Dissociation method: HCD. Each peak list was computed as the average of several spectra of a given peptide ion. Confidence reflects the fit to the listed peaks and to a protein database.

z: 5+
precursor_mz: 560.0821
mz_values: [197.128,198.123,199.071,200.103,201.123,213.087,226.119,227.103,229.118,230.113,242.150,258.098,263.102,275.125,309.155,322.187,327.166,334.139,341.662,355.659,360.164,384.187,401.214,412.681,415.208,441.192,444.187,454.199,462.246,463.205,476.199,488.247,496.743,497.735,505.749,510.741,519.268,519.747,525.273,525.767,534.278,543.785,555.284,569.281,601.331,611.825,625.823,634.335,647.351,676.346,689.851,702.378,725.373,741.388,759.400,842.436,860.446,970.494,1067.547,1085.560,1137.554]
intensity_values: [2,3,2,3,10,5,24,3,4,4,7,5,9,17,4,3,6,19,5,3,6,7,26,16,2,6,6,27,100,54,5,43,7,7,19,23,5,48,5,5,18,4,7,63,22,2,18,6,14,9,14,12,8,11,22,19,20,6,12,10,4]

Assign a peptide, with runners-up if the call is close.
HHSNPHNTIVLQAFDPQTGTLSPER, 99%

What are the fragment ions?
int(PQ-CO) at 198.123; int(QA) at 200.103; int(LS) at 201.123; int(DP) at 213.087; int(PQ) at 226.119; int(PE) at 227.103; int(QT) at 230.113; int(LQ) at 242.150; int(FD) at 263.102; b2+ at 275.125; int(PQT-H2O) at 309.155; int(PQT) at 327.166; int(AFD) at 334.139; b6++ at 355.659; y3-NH3+ at 384.187; y3+ at 401.214; b7++ at 412.681; b8-H2O++ at 454.199; b8++ at 463.205; b4+ at 476.199; y4+ at 488.247; b9-H2O++ at 510.741; b9++ at 519.747; y10-H2O++ at 534.278; b10++ at 569.281; y5+ at 601.331; b11++ at 625.823; b12++ at 689.851; y6+ at 702.378; b13++ at 725.373; y7-H2O+ at 741.388; y7+ at 759.400; y8-H2O+ at 842.436; y8+ at 860.446; y9-H2O+ at 970.494; y10-H2O+ at 1067.547; y10+ at 1085.560; b10+ at 1137.554

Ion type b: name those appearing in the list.
b2, b4, b6, b7, b8, b9, b10, b11, b12 and b13.